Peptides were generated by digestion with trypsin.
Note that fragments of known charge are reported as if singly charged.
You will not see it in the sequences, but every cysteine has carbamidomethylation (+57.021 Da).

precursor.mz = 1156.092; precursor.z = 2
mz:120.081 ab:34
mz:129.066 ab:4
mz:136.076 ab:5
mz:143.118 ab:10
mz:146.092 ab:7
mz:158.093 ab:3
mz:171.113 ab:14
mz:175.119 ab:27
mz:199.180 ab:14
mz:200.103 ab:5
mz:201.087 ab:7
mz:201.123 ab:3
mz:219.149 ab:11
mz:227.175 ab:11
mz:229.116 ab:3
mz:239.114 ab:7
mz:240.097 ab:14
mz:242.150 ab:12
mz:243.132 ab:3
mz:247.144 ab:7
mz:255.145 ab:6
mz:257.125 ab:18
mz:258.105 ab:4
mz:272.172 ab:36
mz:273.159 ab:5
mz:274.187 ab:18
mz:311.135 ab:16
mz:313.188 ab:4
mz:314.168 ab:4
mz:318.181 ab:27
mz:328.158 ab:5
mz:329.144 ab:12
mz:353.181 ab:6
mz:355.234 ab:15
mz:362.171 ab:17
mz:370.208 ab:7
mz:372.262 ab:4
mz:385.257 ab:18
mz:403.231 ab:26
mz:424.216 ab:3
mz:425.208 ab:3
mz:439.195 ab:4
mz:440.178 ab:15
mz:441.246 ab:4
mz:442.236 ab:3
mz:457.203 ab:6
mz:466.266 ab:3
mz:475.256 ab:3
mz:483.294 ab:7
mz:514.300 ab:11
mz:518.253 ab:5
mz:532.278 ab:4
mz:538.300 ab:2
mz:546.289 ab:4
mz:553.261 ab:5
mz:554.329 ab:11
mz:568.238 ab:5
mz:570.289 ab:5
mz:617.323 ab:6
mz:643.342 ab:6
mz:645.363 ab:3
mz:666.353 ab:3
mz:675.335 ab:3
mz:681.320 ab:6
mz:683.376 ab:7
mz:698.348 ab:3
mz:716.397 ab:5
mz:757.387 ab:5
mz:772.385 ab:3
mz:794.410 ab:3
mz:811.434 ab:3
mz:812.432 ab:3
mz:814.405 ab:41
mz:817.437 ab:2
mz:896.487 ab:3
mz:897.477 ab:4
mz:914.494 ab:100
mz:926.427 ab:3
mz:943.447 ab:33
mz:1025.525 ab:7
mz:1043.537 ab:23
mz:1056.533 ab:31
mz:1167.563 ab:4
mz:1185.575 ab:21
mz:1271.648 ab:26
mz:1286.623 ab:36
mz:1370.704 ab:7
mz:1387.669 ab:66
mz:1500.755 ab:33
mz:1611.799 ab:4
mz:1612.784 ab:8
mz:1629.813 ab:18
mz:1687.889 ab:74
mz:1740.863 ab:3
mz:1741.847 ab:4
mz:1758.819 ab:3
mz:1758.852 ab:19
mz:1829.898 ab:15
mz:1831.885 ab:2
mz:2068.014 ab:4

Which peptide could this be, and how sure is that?
LLQQAEQLTTEIEGNEELPR (prob. 0.99)

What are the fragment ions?
m/z 158.093: y1-NH3
m/z 175.119: y1
m/z 199.180: a2
m/z 227.175: b2
m/z 255.145: y2-NH3
m/z 272.172: y2
m/z 311.135: internal-QAE-H2O
m/z 329.144: internal-QAE
m/z 355.234: b3
m/z 370.208: internal-LQQ
m/z 385.257: y3
m/z 441.246: internal-LQQA
m/z 457.203: internal-QQAE
m/z 466.266: b4-NH3
m/z 483.294: b4
m/z 514.300: y4
m/z 554.329: b5
m/z 643.342: y5
m/z 683.376: b6
m/z 757.387: y6
m/z 794.410: b7-NH3
m/z 811.434: b7
m/z 814.405: y7
m/z 926.427: y8-NH3
m/z 943.447: y8
m/z 1056.533: y9
m/z 1167.563: y10-H2O
m/z 1185.575: y10
m/z 1286.623: y11
m/z 1387.669: y12
m/z 1500.755: y13
m/z 1611.799: y14-NH3